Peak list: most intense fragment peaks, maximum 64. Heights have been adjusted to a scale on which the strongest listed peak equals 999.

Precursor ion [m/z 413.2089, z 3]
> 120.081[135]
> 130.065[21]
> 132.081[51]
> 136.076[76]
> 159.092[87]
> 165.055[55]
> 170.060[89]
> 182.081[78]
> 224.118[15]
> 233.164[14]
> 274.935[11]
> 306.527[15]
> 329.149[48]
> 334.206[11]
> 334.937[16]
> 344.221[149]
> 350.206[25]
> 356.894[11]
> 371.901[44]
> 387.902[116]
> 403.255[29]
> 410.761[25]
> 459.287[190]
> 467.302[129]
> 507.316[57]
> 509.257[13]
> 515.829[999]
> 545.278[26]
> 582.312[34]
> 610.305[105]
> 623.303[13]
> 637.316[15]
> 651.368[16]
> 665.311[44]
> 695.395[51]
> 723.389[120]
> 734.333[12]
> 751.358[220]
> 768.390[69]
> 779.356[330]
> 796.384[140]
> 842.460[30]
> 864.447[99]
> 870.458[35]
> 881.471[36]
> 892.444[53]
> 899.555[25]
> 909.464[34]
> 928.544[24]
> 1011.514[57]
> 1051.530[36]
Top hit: WTSRQHLFY (very high)
PTMs: none; Elemental formula: C59H80N16O14; Monoisotopic mass: 1236.6040 Da; Precursor error: +0.7 ppm; Matched intensity: 27%; Bonds covered: 4 of 8; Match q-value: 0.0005; From protein: Importin-9 (IPO9, Q96P70); Residues: 843-851; Taxon: Homo sapiens; Neutral mass: 1236.605 Da
Peak labels:
  120.081 imm(F)
  136.076 imm(Y)
  159.092 imm(W)
  182.081 y1
  329.149 y2
  509.257 internal SRQH
  768.390 a6
  779.356 b6-NH3
  796.384 b6
  881.471 a7
  892.444 b7-NH3
  909.464 b7
  1051.530 y8

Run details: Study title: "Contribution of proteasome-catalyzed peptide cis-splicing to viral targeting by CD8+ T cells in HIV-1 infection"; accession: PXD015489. Biological source: Homo sapiens. Sample details: strain: C8166; material: T cell line cells; treatment: uninfected; extract: HLA class I-bound peptides (W6/32 immunoprecipitation). The peptides went into the measurement without being digested by a protease. The instrument in this experiment was Orbitrap Fusion Lumos.